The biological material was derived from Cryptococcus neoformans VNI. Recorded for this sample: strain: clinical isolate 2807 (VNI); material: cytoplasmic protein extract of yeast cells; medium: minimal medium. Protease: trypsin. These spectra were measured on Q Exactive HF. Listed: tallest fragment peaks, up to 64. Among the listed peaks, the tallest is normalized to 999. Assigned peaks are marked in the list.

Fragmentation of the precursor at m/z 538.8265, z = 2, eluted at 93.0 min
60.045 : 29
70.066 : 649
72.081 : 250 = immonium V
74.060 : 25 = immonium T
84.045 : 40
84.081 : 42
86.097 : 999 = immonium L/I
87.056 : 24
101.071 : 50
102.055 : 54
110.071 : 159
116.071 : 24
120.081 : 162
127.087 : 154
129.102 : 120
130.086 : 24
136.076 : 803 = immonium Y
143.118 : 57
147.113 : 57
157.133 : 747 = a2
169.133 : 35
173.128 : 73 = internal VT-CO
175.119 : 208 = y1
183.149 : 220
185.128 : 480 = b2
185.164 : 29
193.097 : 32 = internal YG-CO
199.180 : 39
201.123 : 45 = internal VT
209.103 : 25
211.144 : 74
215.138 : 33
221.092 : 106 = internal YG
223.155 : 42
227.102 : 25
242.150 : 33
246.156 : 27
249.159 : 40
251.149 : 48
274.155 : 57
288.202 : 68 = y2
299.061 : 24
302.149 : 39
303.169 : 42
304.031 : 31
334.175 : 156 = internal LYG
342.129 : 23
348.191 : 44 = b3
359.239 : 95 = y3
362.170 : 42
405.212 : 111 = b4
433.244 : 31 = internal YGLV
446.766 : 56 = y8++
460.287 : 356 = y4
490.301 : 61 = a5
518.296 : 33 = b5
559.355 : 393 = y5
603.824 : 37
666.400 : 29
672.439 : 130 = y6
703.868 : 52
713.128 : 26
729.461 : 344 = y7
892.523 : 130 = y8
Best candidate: ALYGLVTALR
Certainty: 99%
PTMs: none
Elemental formula: C50H85N13O13
Share of listed intensity explained: 68%
Bond coverage: 8 of 9
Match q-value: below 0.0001
From protein: Fatty acid synthase subunit beta, fungi type (CNAG_02099, J9VVH4)